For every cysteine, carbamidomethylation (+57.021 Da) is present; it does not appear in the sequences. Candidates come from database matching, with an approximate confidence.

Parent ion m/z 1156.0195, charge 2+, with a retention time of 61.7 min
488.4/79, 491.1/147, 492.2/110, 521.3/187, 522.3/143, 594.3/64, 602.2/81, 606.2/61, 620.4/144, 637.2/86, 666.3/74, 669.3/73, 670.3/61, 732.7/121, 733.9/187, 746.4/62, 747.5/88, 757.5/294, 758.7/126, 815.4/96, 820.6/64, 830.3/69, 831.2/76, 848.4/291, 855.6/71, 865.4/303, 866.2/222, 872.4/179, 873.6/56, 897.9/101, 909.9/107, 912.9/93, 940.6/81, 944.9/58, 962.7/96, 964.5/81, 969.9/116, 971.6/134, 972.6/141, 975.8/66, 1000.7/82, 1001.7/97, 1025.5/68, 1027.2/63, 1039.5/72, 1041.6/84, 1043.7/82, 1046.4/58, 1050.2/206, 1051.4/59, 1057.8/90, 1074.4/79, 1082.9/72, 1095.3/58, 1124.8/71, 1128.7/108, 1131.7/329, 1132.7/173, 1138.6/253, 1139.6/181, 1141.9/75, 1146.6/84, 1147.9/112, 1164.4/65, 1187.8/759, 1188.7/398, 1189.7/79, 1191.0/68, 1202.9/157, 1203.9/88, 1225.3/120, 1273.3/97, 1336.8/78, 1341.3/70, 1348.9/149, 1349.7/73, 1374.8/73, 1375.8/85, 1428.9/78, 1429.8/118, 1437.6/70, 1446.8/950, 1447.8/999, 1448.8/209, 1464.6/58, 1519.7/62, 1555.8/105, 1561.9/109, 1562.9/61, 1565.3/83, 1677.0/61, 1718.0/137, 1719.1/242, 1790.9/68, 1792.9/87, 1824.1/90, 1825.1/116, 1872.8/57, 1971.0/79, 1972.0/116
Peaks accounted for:
521.3 → y5
620.4 → y6 +V
757.5 → y7 +H
872.4 → y8 +D
971.6 → y9 +V
1131.7 → y10 +C
1202.9 → y11 +A
1446.8 → y13 +PF
1561.9 → y14 +D
865.4 → b7
1790.9 → b15
855.6 → y8-NH3
1428.9 → y13-H2O
1429.8 → y13-NH3
848.4 → b7-NH3
602.2 → y11(2+) or y6-H2O
1147.9 → p-NH3(2+)
758.7 → y7+i
873.6 → y8+i
1132.7 → y10+i
1203.9 → y11+i
1447.8 → y13+i
1562.9 → y14+i
Suggested sequence: MENFNNDPFACVDHVGFAVK (99%)
Mods: only the fixed ones; Elemental formula: C102H147N27O31S2; Precursor error: +2.0 ppm; Cleavages seen: 9 of 19; Source protein: Methylmalonyl-CoA epimerase (H641_01898, U1FEA6); Location: 1-20; Organism: Cutibacterium granulosum

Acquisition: The sample comes from Cutibacterium granulosum DSM 20700. enzyme=trypsin. The fragmentation method was CID, and the measurements were made on Orbitrap Fusion Lumos. MS2 resolution: low (0.5 m/z tolerance).